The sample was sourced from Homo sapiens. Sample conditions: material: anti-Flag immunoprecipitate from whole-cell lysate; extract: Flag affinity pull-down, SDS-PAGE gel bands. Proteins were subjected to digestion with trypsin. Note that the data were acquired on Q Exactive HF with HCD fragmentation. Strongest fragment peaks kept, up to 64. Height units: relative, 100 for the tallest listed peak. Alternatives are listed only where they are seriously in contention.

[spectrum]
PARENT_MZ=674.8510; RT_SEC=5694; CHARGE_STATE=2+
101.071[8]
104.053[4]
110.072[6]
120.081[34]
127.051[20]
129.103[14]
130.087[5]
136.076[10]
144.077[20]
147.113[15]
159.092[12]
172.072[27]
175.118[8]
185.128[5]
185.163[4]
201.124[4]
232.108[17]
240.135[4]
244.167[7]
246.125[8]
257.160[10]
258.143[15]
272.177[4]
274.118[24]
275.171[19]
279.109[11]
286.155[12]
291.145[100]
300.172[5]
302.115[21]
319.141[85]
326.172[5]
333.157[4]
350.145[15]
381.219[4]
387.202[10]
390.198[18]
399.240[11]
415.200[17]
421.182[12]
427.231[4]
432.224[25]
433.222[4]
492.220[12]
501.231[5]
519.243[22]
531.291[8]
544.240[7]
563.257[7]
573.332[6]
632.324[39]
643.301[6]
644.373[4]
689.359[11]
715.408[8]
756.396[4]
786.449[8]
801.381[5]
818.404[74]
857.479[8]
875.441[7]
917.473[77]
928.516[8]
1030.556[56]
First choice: [Carbamidomethyl]-NFIVWLEDQK (probable, 85%); alternatively something else (unlikely, 15%)
PTMs: carbamidomethylation on the N-terminus | Bonds covered: 9 of 9 | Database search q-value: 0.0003 | Protein match: RNA transcription, translation and transport factor protein (RTRAF, Q9Y224) | Protein's organism: Homo sapiens | Neutral mass: 1347.687 Da
Fragment assignments:
| m/z | ion |
|---|---|
| 101.071 | Imm-Q |
| 120.081 | Imm-F |
| 129.103 | y1-18 |
| 130.087 | y1-17 |
| 144.077 | a1 |
| 147.113 | y1 |
| 159.092 | Imm-W |
| 172.072 | b1 |
| 257.160 | y2-18 |
| 258.143 | y2-17 |
| 272.177 | internal-WL-28 |
| 275.171 | y2 |
| 286.155 | internal-VW |
| 291.145 | a2 |
| 300.172 | internal-WL |
| 302.115 | b2-17 |
| 319.141 | b2 |
| 390.198 | y3 |
| 399.240 | internal-IVW |
| 415.200 | b3-17 |
| 432.224 | b3 |
| 501.231 | y4-18 |
| 519.243 | y4 |
| 531.291 | b4 |
| 544.240 | internal-WLED |
| 632.324 | y5 |
| 801.381 | y6-17 |
| 818.404 | y6 |
| 917.473 | y7 |
| 1030.556 | y8 |